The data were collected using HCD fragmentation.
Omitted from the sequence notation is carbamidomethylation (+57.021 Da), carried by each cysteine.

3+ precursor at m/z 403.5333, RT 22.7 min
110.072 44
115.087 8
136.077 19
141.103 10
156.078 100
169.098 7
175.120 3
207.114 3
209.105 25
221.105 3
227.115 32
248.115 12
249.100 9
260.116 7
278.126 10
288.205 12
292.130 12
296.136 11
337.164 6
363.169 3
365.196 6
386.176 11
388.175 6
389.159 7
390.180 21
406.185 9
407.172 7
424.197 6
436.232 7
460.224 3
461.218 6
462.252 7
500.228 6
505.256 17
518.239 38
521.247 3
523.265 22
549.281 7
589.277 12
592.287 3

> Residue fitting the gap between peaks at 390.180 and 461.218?
The two peaks differ by 71.038; this matches alanine (A), residue mass 71.037.

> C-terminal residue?
H = histidine.

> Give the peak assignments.
y1 156.078, y2 227.115, y3 390.180, y4 461.218, y5 518.239, y6 589.277, b3 365.196, b4 436.232, b5 523.265, y2-H2O 209.105, b5-H2O 505.256, internal PA-CO 141.103, internal PA 169.098, internal HAS-H2O 278.126, internal GAY 292.130, internal HAS 296.136, internal QHA 337.164, internal AGAY 363.169, internal QHAS 424.197, internal PAGAY 460.224, imm H 110.072, imm Y 136.077

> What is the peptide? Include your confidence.
VQHASPAGAYAH
Confidence: very high

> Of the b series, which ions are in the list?
b3, b4 and b5.